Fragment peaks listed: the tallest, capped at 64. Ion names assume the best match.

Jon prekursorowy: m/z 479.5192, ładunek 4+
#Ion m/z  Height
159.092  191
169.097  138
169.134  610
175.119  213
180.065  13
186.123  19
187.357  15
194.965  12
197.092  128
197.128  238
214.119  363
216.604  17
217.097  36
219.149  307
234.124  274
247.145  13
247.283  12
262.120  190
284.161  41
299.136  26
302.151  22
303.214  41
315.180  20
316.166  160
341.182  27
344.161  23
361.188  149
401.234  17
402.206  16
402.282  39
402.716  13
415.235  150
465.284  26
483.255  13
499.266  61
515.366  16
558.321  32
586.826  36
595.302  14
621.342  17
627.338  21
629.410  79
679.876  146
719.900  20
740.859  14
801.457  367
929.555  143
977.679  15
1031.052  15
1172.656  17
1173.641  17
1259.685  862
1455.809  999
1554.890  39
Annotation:
ion	m/z
y1 +R	175.12
y2 +K	303.21
y3 +V	402.28
y4 +L	515.37
y5 +N	629.41
y7 +GD	801.46
y7^2+	401.23
y8 +K	929.56
y8^2+	465.28
y9^2+ +W	558.32
y10 +G	1172.66
y10^2+	586.83
y11 +S	1259.69
y12^2+ +V	679.88
y13 +P	1455.81
y14 +V	1554.89
b2 +VN	214.12
b3 +F	361.19
y11-H2O^2+	621.34
y13-NH3^2+	719.90
b2-NH3	197.09
b3-NH3	344.16
a2	186.12
int(VP-CO)	169.13
int(VP)	197.13
int(FV-CO)	219.15
int(NF-CO)	234.12
int(FV)	247.15
int(NF)	262.12
int(PVS)	284.16
int(WK)	315.18
int(PVSG)	341.18
imm. W	159.09
Call: VNFVPVSGWKGDNLVKR [99%]
Modifications: none; Elemental formula: C88H139N25O23; Monoisotopic mass: 1914.0476 Da; Bonds covered: 14 of 16; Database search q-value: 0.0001; Source protein: Elongation factor 1-alpha (ef1a, A0A060HQ54); Taxon: Nitrososphaera viennensis; Precursor neutral mass: 1914.048 Da

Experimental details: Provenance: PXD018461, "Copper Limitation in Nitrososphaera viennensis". Biological source: Nitrososphaera viennensis EN76. Experimental condition: strain: EN76; material: cells; treatment: copper limitation (TETA chelator); time: 13 days; extract: TRIzol protein extract. The protease used was trypsin. These spectra were measured on Q Exactive Plus. Processing: isotope clusters collapsed and converted to charge 1; other peaks left as measured.